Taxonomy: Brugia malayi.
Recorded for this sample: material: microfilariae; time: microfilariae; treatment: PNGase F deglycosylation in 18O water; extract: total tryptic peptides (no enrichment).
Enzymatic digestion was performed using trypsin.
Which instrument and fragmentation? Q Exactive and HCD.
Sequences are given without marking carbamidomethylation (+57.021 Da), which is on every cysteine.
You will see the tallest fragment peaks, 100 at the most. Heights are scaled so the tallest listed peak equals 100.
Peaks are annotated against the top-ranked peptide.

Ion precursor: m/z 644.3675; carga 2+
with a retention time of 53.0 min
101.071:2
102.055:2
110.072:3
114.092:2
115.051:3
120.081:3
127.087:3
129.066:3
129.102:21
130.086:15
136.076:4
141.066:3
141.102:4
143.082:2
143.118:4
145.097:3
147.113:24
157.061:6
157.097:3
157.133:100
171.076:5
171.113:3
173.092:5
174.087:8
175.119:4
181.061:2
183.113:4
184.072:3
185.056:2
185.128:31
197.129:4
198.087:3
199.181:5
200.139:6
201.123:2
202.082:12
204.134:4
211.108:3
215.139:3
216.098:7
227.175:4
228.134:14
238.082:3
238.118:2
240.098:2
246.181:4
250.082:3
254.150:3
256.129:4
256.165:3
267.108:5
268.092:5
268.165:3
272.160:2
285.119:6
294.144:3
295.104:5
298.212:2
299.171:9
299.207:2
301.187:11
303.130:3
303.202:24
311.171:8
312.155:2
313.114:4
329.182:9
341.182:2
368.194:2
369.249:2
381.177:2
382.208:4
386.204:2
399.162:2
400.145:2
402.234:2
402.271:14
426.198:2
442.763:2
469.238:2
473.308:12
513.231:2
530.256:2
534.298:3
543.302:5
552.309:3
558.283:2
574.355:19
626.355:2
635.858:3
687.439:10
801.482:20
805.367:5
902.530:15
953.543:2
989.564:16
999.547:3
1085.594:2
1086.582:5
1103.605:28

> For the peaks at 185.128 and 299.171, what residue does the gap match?
The spacing comes out at 114.043. That corresponds to asparagine (N), residue mass 114.043.

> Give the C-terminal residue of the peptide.
K, that is, lysine.

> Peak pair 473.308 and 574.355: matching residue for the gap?
Difference 101.047, in line with threonine (T) (residue mass 101.048).

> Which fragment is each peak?
y1 (147.11), y2 (246.18), y3 (303.20), y4 (402.27), y5 (473.31), y6 (574.36), y7 (687.44), y8 (801.48), y9 (902.53), y10 (989.56), y11 (1103.61), y11^2 (552.31), b2 (185.13), b3 (299.17), b4 (386.20), y1-H2O (129.10), y1-NH3 (130.09), y9-H2O^2 (442.76), y11-H2O (1085.59), y11-NH3 (1086.58), y11-H2O^2 (543.30), b4-H2O (368.19), b5-H2O (469.24), a2 (157.13), p-NH3^2 (635.86), int AV-CO (143.12), int TA-CO (145.10), int VG (157.10), int AV (171.11), int TA (173.09), int NS-CO (174.09), int NS-H2O (184.07), int LT-H2O (197.13), int TN-H2O (198.09), int IN-CO (200.14), int NS (202.08), int LT (215.14), int TN (216.10), int IN (228.13), int TAV-H2O (254.15), int VGV (256.17), int TAV (272.16), int NST-H2O (285.12), int NST (303.13), int TNL-H2O (311.17), int TNL (329.18)

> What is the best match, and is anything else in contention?
AINSTNLTAVGVK (confident)

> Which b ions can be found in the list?
b2, b3 and b4.

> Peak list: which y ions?
y1, y2, y3, y4, y5, y6, y7, y8, y9, y10 and y11.

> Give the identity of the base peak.
Assignment for m/z 157.133: a2, i.e. the first 2 residues (AI), charge 1+, minus CO.

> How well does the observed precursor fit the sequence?
Compared with the calculated m/z (644.3670), the error amounts to +0.8 ppm.